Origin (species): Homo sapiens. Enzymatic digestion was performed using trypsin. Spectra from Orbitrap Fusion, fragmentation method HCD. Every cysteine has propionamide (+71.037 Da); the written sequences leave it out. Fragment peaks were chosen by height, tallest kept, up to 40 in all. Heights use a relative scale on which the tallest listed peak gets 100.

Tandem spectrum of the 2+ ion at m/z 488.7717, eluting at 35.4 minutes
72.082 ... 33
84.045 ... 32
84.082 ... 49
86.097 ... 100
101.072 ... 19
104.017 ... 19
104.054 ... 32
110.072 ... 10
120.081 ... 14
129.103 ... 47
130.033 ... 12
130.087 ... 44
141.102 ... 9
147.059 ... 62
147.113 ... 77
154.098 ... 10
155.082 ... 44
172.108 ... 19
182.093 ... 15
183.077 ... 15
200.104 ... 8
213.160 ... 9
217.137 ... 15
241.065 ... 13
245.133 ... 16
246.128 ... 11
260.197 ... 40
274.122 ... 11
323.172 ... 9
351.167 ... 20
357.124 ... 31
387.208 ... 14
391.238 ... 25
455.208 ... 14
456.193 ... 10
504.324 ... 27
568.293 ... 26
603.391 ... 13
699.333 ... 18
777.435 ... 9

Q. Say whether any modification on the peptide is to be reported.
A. The answer is no.

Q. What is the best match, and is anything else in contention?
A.
#1 QACVLMIK: 99%

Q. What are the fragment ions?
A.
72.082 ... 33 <imm(V)>
84.045 ... 32 <imm(Q-NH3)>
84.082 ... 49 <imm(K-NH3)>
86.097 ... 100 <imm(L/I)>
101.072 ... 19 <a1>
104.017 ... 19 <?>
104.054 ... 32 <imm(M)>
110.072 ... 10 <?>
120.081 ... 14 <?>
129.103 ... 47 <y1-H2O>
130.033 ... 12 <?>
130.087 ... 44 <y1-NH3>
141.102 ... 9 <?>
147.059 ... 62 <?>
147.113 ... 77 <y1>
154.098 ... 10 <?>
155.082 ... 44 <?>
172.108 ... 19 <a2>
182.093 ... 15 <b2-H2O>
183.077 ... 15 <b2-NH3>
200.104 ... 8 <b2>
213.160 ... 9 <int(VL)>
217.137 ... 15 <int(LM-CO)>
241.065 ... 13 <?>
245.133 ... 16 <int(LM)>
246.128 ... 11 <int(CV-CO)>
260.197 ... 40 <y2>
274.122 ... 11 <int(CV)>
323.172 ... 9 <?>
351.167 ... 20 <?>
357.124 ... 31 <b3-NH3>
387.208 ... 14 <int(CVL)>
391.238 ... 25 <y3>
455.208 ... 14 <b4-H2O>
456.193 ... 10 <b4-NH3>
504.324 ... 27 <y4>
568.293 ... 26 <b5-H2O>
603.391 ... 13 <y5>
699.333 ... 18 <b6-H2O>
777.435 ... 9 <y6>